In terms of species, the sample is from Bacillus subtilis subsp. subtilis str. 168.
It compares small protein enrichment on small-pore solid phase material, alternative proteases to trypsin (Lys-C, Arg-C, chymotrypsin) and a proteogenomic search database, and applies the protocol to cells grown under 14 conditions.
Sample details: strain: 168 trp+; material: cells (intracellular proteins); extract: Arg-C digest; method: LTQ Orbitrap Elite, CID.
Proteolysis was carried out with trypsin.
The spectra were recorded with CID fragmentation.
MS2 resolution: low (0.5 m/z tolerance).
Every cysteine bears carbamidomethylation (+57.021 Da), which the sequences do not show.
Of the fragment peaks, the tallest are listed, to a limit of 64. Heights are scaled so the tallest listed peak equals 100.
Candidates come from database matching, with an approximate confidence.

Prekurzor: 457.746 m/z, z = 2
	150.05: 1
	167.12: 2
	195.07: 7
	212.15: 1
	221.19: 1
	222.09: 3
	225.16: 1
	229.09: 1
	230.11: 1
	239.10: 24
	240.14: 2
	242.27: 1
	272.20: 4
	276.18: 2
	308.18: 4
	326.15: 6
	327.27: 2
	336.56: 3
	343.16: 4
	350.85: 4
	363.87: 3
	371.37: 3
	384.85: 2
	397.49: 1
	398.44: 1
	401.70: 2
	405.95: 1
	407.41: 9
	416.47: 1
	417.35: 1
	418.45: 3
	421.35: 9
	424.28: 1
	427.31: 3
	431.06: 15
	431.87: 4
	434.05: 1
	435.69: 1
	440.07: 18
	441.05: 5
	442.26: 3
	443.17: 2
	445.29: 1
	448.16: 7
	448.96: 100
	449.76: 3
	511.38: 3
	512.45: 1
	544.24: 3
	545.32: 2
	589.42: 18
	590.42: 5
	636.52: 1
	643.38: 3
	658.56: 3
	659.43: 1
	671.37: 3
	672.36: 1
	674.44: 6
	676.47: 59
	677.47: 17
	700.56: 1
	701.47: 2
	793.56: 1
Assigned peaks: 239.10 -> b2, 272.20 -> y2, 308.18 -> b3-H2O, 326.15 -> b3, 371.37 -> y3, 407.41 -> y7^2+, 448.96 -> prec-H2O^2+, 544.24 -> b5, 589.42 -> y5, 590.42 -> y5 13C, 643.38 -> b6, 676.47 -> y6, 677.47 -> y6 13C
Top candidate: THSFAVPR
ID confidence: 0.99
Theoretical neutral mass: 913.4770 Da
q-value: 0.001
Organism: Bacillus subtilis
Observed mass: 913.477 Da
Order not fixed by the main ion series: F4-A5, P7-R8